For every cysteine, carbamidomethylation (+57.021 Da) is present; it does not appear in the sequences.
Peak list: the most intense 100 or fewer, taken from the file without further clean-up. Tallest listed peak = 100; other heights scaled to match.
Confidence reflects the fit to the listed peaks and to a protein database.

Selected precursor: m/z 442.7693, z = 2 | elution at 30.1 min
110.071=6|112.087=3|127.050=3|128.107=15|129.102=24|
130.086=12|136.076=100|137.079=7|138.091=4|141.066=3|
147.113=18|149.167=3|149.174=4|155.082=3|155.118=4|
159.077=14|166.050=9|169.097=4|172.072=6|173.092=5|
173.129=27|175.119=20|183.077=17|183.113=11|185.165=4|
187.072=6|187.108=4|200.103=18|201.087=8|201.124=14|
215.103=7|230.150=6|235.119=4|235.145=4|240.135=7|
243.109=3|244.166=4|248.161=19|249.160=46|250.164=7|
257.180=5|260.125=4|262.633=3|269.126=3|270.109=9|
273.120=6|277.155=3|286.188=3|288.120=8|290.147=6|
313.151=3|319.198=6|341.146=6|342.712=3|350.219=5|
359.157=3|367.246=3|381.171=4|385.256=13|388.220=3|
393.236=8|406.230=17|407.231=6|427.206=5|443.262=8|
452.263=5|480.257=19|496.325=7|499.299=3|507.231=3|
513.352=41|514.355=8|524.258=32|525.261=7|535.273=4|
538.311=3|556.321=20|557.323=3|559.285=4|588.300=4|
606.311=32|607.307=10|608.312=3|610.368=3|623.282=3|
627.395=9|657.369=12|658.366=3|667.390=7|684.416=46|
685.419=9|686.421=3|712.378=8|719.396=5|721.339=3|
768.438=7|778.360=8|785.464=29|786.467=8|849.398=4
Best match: VTGNPLRK (confidence 0.99)
Mods: none
Formula: C38H69N13O11
Theoretical neutral mass: 883.5240 Da
Precursor error: +0.1 ppm
Matched intensity: 33%
Bond coverage: 5 of 7
Source protein: UDP-N-acetylglucosamine--N-acetylmuramyl-(pentapeptide) pyrophosphoryl-undecaprenol N-acetylglucosamine transferase (murG, Q8R5N5)
Residues: 158-165
Protein's organism: Fusobacterium nucleatum
Neutral mass: 883.524 Da
Residues the ladder does not order: P5-R7
Peak assignments: 112.09 (imm R-NH3), 129.10 (y1-H2O), 130.09 (y1-NH3), 147.11 (y1), 173.13 (a2), 183.11 (b2-H2O), 201.12 (b2), 230.15 (a3), 240.14 (b3-H2O), 257.18 (y4++), 269.13 (int GNP), 273.12 (int TGN), 286.19 (y2-NH3), 342.71 (y6++), 367.25 (int PLR), 393.24 (y7++), 496.33 (y4-NH3), 513.35 (y4), 514.36 (y4 13C), 610.37 (y5-NH3), 627.40 (y5), 667.39 (y6-NH3), 684.42 (y6), 685.42 (y6 13C), 686.42 (y6 13C2), 768.44 (y7-NH3), 785.46 (y7), 786.47 (y7 13C)
Likely interfering peptide: YIAESATK (2+), giving 248.16 (y2), 277.16 (b2), 319.20 (y3), 406.23 (y4), 535.27 (y5), 606.31 (y6), 719.40 (y7)

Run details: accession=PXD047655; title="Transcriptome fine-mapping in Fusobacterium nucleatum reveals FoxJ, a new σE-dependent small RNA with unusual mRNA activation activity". organism=Fusobacterium nucleatum subsp. nucleatum ATCC 23726. Experimental condition: strain: ATCC 23726; material: cells; genome: NZ_CP028109.1. Enzymatic digestion was performed using trypsin. Acquisition details: instrument Orbitrap Fusion, fragmentation HCD.